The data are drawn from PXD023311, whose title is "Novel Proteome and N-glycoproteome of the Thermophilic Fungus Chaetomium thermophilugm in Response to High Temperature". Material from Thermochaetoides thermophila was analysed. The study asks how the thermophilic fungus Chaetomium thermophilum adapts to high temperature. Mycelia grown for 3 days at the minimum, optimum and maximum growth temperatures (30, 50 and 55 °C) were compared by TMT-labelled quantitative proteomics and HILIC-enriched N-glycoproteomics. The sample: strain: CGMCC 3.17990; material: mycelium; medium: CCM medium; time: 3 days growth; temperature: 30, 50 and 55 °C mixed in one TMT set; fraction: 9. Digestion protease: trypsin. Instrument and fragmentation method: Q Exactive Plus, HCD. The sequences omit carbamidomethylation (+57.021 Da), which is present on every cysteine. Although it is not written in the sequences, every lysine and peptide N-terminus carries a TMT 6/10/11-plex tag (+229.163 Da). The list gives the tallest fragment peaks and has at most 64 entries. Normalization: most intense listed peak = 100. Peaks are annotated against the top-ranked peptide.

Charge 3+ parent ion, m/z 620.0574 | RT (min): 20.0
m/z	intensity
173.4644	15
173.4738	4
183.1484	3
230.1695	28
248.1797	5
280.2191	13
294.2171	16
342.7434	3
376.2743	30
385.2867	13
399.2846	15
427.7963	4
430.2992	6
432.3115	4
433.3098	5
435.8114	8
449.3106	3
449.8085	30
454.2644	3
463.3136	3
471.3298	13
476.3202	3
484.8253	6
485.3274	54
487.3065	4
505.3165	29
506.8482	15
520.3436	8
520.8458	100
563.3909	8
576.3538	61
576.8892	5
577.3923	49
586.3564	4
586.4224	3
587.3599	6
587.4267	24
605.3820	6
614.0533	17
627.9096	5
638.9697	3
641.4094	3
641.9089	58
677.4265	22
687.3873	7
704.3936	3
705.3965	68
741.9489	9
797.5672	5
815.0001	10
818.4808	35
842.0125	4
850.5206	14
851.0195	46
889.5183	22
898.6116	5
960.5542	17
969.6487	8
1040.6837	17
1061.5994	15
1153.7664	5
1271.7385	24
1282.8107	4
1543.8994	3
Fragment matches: y1 +K 376.27 | y2 +E 505.32 | y3 +A 576.35 | y4 +E 705.40 | y5 +L 818.48 | y6 +A 889.52 | y7 +A 960.55 | y8 +T 1061.60 | y10 +PI 1271.74 | b1 +K 587.43 | b1^2 294.22 | b2^2 +P 342.74 | b3 +I 797.57 | b3^2 399.28 | b4 +T 898.61 | b4^2 449.81 | b5 +A 969.65 | b5^2 485.33 | b6 +A 1040.68 | b6^2 520.85 | b7 +L 1153.77 | b7^2 577.39 | b8 +E 1282.81 | b8^2 641.91 | b9^2 +A 677.43 | b10^2 +E 741.95 | y2-H2O 487.31 | y4-H2O 687.39 | b5-H2O^2 476.32 | precursor-H2O^3 614.05 | internal PITAA 454.26 | tag ion 230.17
Top hit: KPITAALEAEK [high, 99%]
Modifications: only the fixed ones
Elemental formula: C76[13C]12H151N16[15N]3O23
Monoisotopic mass: 1857.1544 Da
Precursor mass error: -2.2 ppm
Share of listed intensity explained: 76%
Backbone bonds with an ion: 10 of 10
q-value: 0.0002
From protein: Vacuolar protein sorting-associated protein 1 (CTHT_0061810, G0SFF0)
Residues: 280-290
Species: Chaetomium thermophilum
Residues the ladder does not order: none